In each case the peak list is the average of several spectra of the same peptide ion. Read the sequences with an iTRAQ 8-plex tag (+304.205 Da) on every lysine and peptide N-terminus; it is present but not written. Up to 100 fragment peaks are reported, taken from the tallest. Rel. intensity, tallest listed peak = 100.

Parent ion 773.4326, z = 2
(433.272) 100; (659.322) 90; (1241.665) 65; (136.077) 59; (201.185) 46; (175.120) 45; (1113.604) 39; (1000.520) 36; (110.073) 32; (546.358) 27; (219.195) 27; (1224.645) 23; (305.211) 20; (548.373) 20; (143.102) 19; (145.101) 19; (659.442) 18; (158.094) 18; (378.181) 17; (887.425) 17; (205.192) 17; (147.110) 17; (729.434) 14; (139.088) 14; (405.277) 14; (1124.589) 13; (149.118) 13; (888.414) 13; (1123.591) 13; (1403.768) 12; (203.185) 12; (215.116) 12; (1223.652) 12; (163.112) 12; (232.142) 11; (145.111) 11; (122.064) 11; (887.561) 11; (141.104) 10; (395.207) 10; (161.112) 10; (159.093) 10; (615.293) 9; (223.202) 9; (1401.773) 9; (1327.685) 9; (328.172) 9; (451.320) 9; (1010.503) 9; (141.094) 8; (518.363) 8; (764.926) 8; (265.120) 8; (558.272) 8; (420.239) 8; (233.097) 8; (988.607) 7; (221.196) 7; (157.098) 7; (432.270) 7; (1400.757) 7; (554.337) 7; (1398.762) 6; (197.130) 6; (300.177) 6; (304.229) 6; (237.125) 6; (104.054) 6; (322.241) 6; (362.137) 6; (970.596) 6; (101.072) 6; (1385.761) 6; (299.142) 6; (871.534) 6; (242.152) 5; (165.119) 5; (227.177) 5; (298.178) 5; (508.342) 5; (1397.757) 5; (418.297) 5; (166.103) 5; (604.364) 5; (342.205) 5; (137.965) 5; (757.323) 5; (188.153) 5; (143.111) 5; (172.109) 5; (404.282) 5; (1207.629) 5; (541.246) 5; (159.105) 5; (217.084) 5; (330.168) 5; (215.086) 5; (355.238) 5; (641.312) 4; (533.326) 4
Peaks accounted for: 175.12 -> y1, 232.14 -> y2, 395.21 -> y3, 558.27 -> y4, 659.32 -> y5, 330.17 -> y5^2, 887.43 -> y7, 1000.52 -> y8, 1113.60 -> y9, 433.27 -> b1, 546.36 -> b2, 659.44 -> b3, 887.56 -> b5, 988.61 -> b6, 158.09 -> y1-17, 215.12 -> y2-17, 378.18 -> y3-17, 541.25 -> y4-17, 641.31 -> y5-18, 757.32 -> y6-17, 970.60 -> b6-18, 405.28 -> a1, 518.36 -> a2, 764.93 -> prec-17^2, 217.08 -> internal DT, 227.18 -> internal IL, 237.13 -> internal TY-28, 265.12 -> internal TY, 342.21 -> internal LLD, 101.07 -> immonium Q, 136.08 -> immonium Y, 305.21 -> tag ion, 888.41 -> y7 M+1
Top hit: QILLDTYYGR
Assignment confidence: 99%
Formula: C64[13C]7H112N17[15N]O20
Monoisotopic mass: 1544.8505 Da
Explained intensity: 47%
Backbone bonds with an ion: 8 of 9
Protein match: Bifunctional aldehyde-alcohol dehydrogenase AdhE (adhE, P0A9Q7)

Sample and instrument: The sample was taken from Escherichia coli. Peptide fragmentation: HCD.